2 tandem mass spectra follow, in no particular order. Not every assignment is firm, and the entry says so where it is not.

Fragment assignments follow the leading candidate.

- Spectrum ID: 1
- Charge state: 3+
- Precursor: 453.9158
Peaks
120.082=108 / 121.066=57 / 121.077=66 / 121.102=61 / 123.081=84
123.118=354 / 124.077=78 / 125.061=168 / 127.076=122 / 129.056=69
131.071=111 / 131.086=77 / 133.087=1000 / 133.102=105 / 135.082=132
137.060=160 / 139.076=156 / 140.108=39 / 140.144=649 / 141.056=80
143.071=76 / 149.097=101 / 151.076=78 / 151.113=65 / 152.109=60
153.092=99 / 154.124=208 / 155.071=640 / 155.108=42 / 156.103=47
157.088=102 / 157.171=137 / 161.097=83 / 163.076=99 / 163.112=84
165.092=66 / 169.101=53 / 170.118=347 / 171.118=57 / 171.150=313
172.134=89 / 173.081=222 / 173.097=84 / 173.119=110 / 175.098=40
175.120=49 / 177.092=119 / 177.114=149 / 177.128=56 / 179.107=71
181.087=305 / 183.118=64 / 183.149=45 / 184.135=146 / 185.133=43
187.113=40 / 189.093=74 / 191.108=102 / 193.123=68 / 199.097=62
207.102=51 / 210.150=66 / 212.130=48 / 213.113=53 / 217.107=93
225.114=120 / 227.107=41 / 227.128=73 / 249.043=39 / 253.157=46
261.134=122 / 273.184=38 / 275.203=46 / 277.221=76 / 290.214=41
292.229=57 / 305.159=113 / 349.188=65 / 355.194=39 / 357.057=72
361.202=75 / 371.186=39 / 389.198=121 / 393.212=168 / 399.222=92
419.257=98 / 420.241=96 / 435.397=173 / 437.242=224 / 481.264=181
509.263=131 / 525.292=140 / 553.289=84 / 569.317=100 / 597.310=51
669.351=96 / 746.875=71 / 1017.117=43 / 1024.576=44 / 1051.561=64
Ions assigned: no assignments
Peptide call: not identified

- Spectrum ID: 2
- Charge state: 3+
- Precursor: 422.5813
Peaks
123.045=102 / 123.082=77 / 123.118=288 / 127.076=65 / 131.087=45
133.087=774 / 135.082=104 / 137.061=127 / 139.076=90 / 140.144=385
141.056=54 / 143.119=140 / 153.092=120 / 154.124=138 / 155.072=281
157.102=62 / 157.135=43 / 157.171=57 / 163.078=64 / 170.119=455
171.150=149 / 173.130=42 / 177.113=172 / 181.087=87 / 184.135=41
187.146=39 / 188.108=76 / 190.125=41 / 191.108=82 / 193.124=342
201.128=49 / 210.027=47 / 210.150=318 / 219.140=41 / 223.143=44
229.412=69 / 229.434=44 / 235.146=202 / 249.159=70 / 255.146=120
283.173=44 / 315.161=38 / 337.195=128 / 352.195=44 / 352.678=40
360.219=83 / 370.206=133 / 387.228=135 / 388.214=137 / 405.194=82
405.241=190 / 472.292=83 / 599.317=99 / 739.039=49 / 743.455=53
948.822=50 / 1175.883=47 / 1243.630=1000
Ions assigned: no assignments
Peptide call: unassigned

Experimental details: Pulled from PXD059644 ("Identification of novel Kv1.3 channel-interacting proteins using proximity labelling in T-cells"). The sample was prepared from Homo sapiens. Protease used: trypsin. MS/MS acquired on Q Exactive. The peak lists were processed by MaxQuant, which moves fragments of known charge to their 1+ m/z.